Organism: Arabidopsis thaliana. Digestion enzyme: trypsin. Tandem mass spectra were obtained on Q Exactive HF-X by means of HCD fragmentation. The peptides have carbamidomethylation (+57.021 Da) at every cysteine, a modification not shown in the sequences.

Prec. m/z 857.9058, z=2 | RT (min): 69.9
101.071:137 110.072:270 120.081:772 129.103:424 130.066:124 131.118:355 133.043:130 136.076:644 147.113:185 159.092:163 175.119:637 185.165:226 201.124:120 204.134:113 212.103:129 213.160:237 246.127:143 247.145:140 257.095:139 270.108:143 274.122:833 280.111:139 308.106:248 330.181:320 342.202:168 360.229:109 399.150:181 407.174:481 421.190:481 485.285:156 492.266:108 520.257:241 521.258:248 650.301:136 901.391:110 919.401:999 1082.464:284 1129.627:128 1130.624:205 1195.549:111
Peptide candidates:
- ICFVLYPGDESTEGK (confidence 99%)
Modified residues: only the fixed ones; Elemental formula: C76H115N17O26S; Precursor error: +2.9 ppm; Bond coverage: 9 of 14; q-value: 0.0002; Neutral mass: 1713.797 Da; Residues the ladder does not order: I1-C2, P7-D9, S11-E13
Peak assignments:
- 919.401: y9
- 274.122: b2
- 120.081: F immonium
- 136.076: Y immonium
- 421.190: b3
- 407.174: int(CFV)
- 129.103: y1-H2O
- 1082.464: y10
- 521.258: y5
- 308.106: int(CF)
- 520.257: b4
- 213.160: int(VL)
- 185.165: int(VL-CO)
- 147.113: y1
- 399.150: int(PGDE)
- 270.108: int(PGD)
- 246.127: a2
- 247.145: int(FV)
- 280.111: int(CF-CO)
- 650.301: y6
- 133.043: C(cam) immonium
- 204.134: y2
- 1195.549: y11
- 901.391: y9-H2O
- 360.229: int(FVL)
- 492.266: a4